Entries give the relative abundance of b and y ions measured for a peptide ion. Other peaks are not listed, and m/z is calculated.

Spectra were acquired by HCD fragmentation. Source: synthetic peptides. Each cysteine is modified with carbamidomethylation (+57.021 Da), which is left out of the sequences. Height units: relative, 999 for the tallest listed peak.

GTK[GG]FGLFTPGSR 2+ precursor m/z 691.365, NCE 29
159.076	20	b2+
175.119	50	y1+
401.214	270	b3+
416.225	599	y4+
491.261	30	y9++
517.273	320	y5+
548.283	130	b4+
605.304	20	b5+
612.330	190	y10++
662.854	60	y11++
664.341	430	y6+
718.388	80	b6+
777.425	160	y7+
834.447	999	y8+
865.457	50	b7+
966.504	80	b8+
981.515	859	y9+

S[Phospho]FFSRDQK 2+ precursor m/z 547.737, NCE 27
147.113	370	y1+
275.171	999	y2+
315.074	50	b2+
390.198	50	y3+
390.704	320	y6++
464.238	490	y7++
546.299	70	y4+
633.331	629	y5+
780.400	549	y6+
820.303	569	b6+
948.361	80	b7+

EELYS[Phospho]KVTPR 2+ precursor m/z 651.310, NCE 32
175.119	270	y1+
259.092	999	b2+
272.172	759	y2+
372.177	250	b3+
373.219	879	y3+
472.288	689	y4+
522.268	150	y8++
600.383	310	y5+
767.381	180	y6+
930.444	50	y7+
1043.529	50	y8+